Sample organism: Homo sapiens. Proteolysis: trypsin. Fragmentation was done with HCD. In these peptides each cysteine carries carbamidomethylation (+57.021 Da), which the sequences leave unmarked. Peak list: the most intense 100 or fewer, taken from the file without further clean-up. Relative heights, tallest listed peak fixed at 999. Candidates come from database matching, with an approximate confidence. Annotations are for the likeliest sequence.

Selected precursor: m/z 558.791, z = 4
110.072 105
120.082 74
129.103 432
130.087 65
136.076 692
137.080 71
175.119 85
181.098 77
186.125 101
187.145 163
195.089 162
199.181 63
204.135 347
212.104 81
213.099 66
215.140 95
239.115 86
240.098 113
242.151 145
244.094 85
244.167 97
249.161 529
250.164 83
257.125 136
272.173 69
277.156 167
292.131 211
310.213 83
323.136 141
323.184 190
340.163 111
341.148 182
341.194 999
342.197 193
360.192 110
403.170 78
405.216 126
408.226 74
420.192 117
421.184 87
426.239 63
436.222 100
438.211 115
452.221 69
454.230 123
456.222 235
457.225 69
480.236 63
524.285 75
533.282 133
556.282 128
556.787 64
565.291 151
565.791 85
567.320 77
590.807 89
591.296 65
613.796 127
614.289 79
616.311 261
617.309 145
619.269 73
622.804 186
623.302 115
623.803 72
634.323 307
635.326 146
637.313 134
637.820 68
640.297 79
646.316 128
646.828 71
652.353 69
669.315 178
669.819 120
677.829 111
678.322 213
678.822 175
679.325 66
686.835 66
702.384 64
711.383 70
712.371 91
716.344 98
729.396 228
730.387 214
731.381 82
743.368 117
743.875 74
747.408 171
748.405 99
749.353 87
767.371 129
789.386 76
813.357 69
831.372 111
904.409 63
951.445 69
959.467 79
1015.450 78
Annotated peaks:
110.07,H immonium
129.10,y1-18
130.09,y1-17
136.08,Y immonium
137.08,Y immonium 13C
186.13,y2-18
187.15,int(TL-28)
195.09,int(HG)
204.14,y2
215.14,int(TL)
242.15,int(LQ)
244.09,int(QD)
249.16,a2
250.16,a2 13C
257.13,int(QQ)
277.16,b2
292.13,int(YQ)
323.18,y3-18
341.19,y3
342.20,y3 13C
405.22,b3
420.19,int(YQQ)
438.21,y4-18
456.22,y4
457.23,y4 13C
480.24,y8(2+)
556.28,y10-18(2+)
556.79,y10-18(2+) 13C
565.29,y10(2+)
565.79,y10(2+) 13C
590.81,y11-64(2+)
613.80,y11-18(2+)
614.29,y11-17(2+)
616.31,b5-18
617.31,b5-18 13C
622.80,y11(2+)
623.30,y11(2+) 13C
623.80,y11(2+) 13C2
634.32,b5
635.33,b5 13C
677.83,y12-18(2+)
678.32,y12-17(2+)
678.82,y12-17(2+) 13C
679.33,y12-17(2+) 13C2
686.84,y12(2+)
716.34,y6
729.40,b6-18
730.39,b6-17
747.41,b6
748.41,b6 13C
767.37,y7-64
813.36,y7-18
831.37,y7
959.47,y8
Call: LYQQTLLQDGLKDM[+15.9949]LDHGK [0.99]
Backbone bonds with an ion: 13 of 18
Taxon: Homo sapiens
Precursor neutral mass: 2231.135 Da